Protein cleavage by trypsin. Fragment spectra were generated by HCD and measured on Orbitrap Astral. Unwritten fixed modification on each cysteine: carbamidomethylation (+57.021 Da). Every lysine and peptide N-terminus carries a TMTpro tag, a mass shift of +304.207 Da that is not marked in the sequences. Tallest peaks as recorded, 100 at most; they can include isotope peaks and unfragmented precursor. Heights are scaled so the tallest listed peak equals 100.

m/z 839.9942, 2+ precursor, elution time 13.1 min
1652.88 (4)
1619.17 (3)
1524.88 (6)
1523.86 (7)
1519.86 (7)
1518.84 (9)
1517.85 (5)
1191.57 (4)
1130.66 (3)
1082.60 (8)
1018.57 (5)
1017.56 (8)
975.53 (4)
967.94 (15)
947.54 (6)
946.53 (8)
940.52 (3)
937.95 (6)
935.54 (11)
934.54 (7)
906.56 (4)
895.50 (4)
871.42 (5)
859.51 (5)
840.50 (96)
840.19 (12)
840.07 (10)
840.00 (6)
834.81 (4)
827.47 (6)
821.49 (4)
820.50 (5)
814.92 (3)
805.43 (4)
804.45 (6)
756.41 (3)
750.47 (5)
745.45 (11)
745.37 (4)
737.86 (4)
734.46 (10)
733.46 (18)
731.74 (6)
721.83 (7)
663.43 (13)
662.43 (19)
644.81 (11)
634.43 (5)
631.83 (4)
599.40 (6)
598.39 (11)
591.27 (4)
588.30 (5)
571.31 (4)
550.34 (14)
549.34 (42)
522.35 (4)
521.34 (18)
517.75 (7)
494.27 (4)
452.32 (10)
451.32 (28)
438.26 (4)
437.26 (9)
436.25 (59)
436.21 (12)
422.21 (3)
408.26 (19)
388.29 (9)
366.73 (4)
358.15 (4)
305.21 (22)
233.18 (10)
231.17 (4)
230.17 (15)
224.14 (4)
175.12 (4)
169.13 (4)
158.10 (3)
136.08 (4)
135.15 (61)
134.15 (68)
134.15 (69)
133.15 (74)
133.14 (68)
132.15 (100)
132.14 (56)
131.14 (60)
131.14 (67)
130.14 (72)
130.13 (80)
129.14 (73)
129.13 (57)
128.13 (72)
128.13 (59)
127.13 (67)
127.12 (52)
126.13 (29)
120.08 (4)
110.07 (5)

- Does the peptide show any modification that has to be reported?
  No modification to report.

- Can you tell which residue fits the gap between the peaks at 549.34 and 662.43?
  The spacing of 113.09 matches leucine or isoleucine (L/I), whose residue mass is 113.08.

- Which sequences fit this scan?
  MILASNFFK [near certain, 99%]

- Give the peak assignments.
  imm. F = 120.08, reporter = 126.13, reporter = 127.12, reporter = 127.13, reporter = 128.13, reporter = 128.13, reporter = 129.13, reporter = 129.14, reporter = 130.13, reporter = 130.14, reporter = 131.14, reporter = 131.14, reporter = 132.14, reporter = 132.15, reporter = 133.14, reporter = 133.15, reporter = 134.15, reporter = 134.15, reporter = 135.15, intact tag = 305.21, a1 = 408.26, b1 = 436.25, b1 13C = 437.26, y1 = 451.32, y1 13C = 452.32, a2 = 521.34, a2 13C = 522.35, b2 = 549.34, b2 13C = 550.34, y2 = 598.39, a3 = 634.43, b3 = 662.43, b3 13C = 663.43, b4 = 733.46, b4 13C = 734.46, y3 = 745.45, b5 = 820.50, parent^2 = 840.00, y4 = 859.51, b6 = 934.54, y5 = 946.53, y5 13C = 947.54, y6 = 1017.56, y6 13C = 1018.57, y7 = 1130.66

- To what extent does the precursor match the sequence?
  Taking 839.9959 as the calculated m/z, the error equals -2.1 ppm.

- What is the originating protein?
  Cytosolic 10-formyltetrahydrofolate dehydrogenase (ALDH1L1, O75891), residues 299 to 307.

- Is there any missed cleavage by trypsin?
  Count: 0.